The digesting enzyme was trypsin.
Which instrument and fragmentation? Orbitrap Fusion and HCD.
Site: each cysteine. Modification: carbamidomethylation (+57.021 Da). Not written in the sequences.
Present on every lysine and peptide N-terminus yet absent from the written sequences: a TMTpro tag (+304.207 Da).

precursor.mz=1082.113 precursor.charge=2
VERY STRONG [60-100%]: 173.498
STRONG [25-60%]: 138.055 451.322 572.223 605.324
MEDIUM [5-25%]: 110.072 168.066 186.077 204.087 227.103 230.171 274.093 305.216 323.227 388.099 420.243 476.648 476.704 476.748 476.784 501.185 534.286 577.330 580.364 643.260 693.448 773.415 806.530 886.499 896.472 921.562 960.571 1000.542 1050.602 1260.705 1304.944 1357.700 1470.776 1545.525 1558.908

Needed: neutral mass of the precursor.
2162.211 Da [(m/z − 1.00728) × 2].

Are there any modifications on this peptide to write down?
Nope.

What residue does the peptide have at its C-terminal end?
Lysine (K)

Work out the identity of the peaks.
451.32 y1 +K
580.36 y2 +E
693.45 y3 +I
806.53 y4 +L
921.56 y5 +D
1050.60 y6 +E
1558.91 y11
420.24 b1 +D
534.29 b2 +N
605.32 b3 +A
773.42 b5 +PA
886.50 b6 +L
1000.54 b7 +N
1357.70 b10 +IED
1470.78 b11 +L
1260.71 y8-NH3
577.33 a3
305.22 intact tag

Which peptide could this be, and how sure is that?
DNAPALNIEDLIEK [very strong, 99%]

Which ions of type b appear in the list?
b1, b2, b3, b5, b6, b7, b10 and b11.